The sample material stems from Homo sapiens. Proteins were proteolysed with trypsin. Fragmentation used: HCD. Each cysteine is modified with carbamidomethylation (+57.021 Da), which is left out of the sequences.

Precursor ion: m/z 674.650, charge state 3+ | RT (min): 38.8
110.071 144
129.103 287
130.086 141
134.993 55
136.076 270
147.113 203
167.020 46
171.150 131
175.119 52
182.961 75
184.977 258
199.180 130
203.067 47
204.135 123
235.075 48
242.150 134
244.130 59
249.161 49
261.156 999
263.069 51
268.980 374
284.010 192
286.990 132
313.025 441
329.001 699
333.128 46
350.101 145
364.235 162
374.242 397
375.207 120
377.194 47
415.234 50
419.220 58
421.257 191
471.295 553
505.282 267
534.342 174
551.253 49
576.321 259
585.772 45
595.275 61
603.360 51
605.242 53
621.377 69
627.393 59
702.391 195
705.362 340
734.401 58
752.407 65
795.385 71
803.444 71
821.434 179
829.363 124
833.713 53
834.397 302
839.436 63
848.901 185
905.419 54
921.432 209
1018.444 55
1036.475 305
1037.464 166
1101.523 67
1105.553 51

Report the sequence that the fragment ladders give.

The 3+ precursor at m/z 674.650 corresponds to a neutral mass of 2020.928 Da.

The y series goes from the C-terminus, and its starting value is water plus a proton (19.018):
y1 147.113: +128.095 = K
y2 261.156: +114.043 = N
y3 374.242: +113.086 = L/I
y4 505.282: +131.040 = M
y5 576.321: +71.039 = A
y6 705.362: +129.041 = E
y7 834.397: +129.035 = E
y8 921.432: +87.035 = S
y9 1036.475: +115.043 = D
Intact peptide (MH+) less the final y ion: 985.46 = an unassigned stretch

For the b series, read from the N-terminus and start from a proton (1.007):
b(n) 364.235: +363.228 = an unassigned stretch
b(n) 421.257: +57.022 = G
b(n) 534.342: +113.085 = L/I
b(n) 621.377: +87.035 = S
b(n) 752.407: +131.030 = M
b(n) 839.436: +87.029 = S

b 839.436 plus y 1036.475 differs from the neutral mass plus two protons by 147.03 = M(+15.99)

Result: <gap 363.228>GLSMSM[+15.9949]DSEEAMLNK, incomplete where a mass is shown. Any L could be I.

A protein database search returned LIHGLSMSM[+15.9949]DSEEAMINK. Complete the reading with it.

LIH weighs 363.227, for the gap of 363.228.
The peptide's calculated mass is 2020.927 Da.

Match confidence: 0.99
Assignments: 147.113: y1 +K, 261.156: y2 +N, 374.242: y3 +I, 505.282: y4 +M, 576.321: y5 +A, 705.362: y6 +E, 834.397: y7 +E, 921.432: y8 +S, 1036.475: y9 +D, 364.235: b3 +LIH, 421.257: b4 +G, 534.342: b5 +L, 621.377: b6 +S, 752.407: b7 +M, 839.436: b8 +S, 1101.523: b10 +M[+15.9949]D, 551.253: b10^2, 129.103: y1-H2O, 130.086: y1-NH3, 244.130: y2-NH3, 1018.444: y9-H2O, 603.360: b6-H2O, 734.401: b7-H2O, 821.434: b8-H2O, 585.772: b11-H2O^2, 199.180: a2, 203.067: internal DS, 235.075: internal SM[+15.9949], 263.069: internal M[+15.9949]D, 350.101: internal SM[+15.9949]D, 110.071: imm. H